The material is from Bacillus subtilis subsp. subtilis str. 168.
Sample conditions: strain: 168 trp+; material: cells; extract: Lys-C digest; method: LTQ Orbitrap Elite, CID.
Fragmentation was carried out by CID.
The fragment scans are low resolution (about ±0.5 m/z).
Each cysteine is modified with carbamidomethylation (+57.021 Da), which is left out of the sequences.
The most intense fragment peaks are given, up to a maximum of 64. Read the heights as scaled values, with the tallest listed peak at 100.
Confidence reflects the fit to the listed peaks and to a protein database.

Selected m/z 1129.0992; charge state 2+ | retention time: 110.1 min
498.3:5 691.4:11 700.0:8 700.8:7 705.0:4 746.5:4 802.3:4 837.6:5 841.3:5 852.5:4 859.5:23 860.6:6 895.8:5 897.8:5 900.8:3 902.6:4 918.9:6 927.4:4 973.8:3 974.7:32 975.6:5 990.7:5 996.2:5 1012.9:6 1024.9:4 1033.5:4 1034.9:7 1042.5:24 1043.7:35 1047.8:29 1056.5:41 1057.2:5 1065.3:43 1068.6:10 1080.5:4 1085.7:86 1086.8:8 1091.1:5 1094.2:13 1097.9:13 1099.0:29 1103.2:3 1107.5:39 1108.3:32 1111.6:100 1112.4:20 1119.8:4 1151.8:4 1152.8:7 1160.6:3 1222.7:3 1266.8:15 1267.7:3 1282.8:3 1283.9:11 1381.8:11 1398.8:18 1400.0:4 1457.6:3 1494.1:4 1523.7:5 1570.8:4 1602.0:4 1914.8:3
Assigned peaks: no assignments
Assignment: unidentified